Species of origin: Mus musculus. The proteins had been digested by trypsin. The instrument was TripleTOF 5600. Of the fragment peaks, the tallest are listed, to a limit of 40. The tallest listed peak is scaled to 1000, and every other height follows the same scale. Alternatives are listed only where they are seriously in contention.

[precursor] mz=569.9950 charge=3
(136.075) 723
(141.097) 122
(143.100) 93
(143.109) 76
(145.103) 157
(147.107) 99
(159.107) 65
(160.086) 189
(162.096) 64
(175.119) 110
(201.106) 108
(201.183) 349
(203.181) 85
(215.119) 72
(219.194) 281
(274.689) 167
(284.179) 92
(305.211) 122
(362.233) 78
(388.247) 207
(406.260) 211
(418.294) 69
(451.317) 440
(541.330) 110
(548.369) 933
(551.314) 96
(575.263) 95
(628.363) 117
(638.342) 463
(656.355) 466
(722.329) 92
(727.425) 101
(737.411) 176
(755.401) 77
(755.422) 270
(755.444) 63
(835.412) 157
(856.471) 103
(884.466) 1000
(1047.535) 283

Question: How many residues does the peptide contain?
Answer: 9 residues.

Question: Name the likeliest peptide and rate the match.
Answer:
1. (itraq8)-TYSVEYLPK(itraq8) (prob. 99%)

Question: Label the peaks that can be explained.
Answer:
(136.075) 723 [imm(Y)]
(141.097) 122 [unassigned]
(143.100) 93 [unassigned]
(143.109) 76 [unassigned]
(145.103) 157 [unassigned]
(147.107) 99 [unassigned]
(159.107) 65 [unassigned]
(160.086) 189 [unassigned]
(162.096) 64 [unassigned]
(175.119) 110 [unassigned]
(201.106) 108 [unassigned]
(201.183) 349 [unassigned]
(203.181) 85 [unassigned]
(215.119) 72 [unassigned]
(219.194) 281 [unassigned]
(274.689) 167 [y2(2+)]
(284.179) 92 [unassigned]
(305.211) 122 [whole tag]
(362.233) 78 [unassigned]
(388.247) 207 [unassigned]
(406.260) 211 [b1]
(418.294) 69 [unassigned]
(451.317) 440 [y1]
(541.330) 110 [a2]
(548.369) 933 [y2]
(551.314) 96 [b2-18]
(575.263) 95 [unassigned]
(628.363) 117 [a3]
(638.342) 463 [b3-18]
(656.355) 466 [b3]
(722.329) 92 [unassigned]
(727.425) 101 [a4]
(737.411) 176 [b4-18]
(755.401) 77 [unassigned]
(755.422) 270 [b4]
(755.444) 63 [unassigned]
(835.412) 157 [unassigned]
(856.471) 103 [a5]
(884.466) 1000 [b5]
(1047.535) 283 [b6]

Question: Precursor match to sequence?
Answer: The computed m/z is 569.9974; the error is therefore -4.3 ppm.

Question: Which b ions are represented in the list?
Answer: b1, b3, b4, b5 and b6.

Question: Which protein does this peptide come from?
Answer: Filamin-B (Flnb, Q80X90), residues 314 to 322.